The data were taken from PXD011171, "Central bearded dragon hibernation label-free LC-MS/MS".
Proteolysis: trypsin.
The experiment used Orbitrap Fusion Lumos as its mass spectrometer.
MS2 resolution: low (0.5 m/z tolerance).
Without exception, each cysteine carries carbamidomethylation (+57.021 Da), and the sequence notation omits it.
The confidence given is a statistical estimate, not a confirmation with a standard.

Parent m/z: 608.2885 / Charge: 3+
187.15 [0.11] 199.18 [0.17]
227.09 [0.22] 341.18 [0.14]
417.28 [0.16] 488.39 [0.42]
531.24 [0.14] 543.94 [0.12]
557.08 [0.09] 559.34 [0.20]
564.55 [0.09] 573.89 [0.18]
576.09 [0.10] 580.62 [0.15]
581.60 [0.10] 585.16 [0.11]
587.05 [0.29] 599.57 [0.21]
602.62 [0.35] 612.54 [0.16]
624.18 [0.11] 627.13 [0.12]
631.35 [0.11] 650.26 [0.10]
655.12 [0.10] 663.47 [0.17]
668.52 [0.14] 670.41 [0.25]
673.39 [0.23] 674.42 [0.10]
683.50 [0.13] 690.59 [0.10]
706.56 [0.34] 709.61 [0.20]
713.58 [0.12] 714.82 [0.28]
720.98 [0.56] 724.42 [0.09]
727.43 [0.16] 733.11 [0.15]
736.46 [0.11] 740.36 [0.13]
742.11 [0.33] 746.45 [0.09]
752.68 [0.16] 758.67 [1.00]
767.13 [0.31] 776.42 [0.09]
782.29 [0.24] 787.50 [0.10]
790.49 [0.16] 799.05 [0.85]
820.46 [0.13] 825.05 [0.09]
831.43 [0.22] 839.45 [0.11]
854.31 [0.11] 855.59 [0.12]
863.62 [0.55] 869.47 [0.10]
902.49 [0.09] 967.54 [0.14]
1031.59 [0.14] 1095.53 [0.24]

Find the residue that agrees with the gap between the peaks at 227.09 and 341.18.
The observed gap, 114.09, agrees with the residue mass of asparagine (N), 114.04.

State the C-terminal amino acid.
Arginine, i.e. R.

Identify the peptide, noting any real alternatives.
PENASTKGAFM[Oxidation]NAAAGNR [99%]

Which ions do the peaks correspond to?
417.28 y4, 488.39 y5 +A, 559.34 y6 +A, 673.39 y7 +N, 820.46 y8 +M[Oxidation], 967.54 y9 +F, 1095.53 y11 +GA, 612.54 y12++ +K, 706.56 y14++ +ST, 742.11 y15++ +A, 799.05 y16++ +N, 863.62 y17++ +E, 227.09 b2 +PE, 341.18 b3 +N, 668.52 b13++, 825.05 b17++, 199.18 a2, 576.09 b11++ or y17+++, 602.62 precursor-H2O+++, 674.42 y7 iso1

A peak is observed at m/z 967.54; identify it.
At m/z 967.54 the ion is y9, which denotes the last 9 residues (FMNAAAGNR), charge 1+.